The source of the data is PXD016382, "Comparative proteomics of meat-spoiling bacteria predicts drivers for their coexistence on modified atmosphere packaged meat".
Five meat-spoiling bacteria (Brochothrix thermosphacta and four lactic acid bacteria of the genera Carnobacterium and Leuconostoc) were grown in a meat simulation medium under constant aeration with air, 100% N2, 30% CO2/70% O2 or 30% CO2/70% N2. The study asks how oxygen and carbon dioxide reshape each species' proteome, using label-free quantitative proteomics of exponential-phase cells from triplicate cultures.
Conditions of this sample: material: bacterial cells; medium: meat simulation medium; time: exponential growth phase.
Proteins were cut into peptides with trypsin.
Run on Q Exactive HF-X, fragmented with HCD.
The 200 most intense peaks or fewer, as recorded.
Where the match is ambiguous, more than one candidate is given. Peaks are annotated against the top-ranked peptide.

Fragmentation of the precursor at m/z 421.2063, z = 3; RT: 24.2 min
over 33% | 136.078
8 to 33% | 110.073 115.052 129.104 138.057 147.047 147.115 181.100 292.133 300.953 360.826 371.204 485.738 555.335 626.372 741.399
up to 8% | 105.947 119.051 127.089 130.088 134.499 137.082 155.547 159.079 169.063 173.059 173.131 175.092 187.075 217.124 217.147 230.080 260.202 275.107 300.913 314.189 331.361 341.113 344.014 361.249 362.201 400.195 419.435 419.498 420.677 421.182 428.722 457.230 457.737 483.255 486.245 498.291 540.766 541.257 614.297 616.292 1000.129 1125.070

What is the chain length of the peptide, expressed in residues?
Length: 12 residues.

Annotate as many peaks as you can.
imm(H) = 110.073 | int(GG) = 115.052 | y1-H2O = 129.104 | y1-NH3 = 130.088 | imm(Y) = 136.078 | imm(Y) 13C = 137.082 | y1 = 147.115 | int(N(deam)A-CO) = 159.079 | int(GD) = 173.059 | int(N(deam)A) = 187.075 | int(GGD) = 230.080 | y2 = 260.202 | b2-NH3 = 275.107 | b2 = 292.133 | y3 = 361.249 | y7-H2O++ = 362.201 | y7++ = 371.204 | y8++ = 428.722 | y9++ = 457.230 | y10++ = 485.738 | y11-H2O++ = 540.766 | y11-NH3++ = 541.257 | y5 = 555.335 | y6 = 626.372 | y7 = 741.399

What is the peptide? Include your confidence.
YQGGDN(deam)AGHTIK - 0.99

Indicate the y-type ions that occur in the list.
y1, y2, y3, y5, y6, y7, y8, y9 and y10.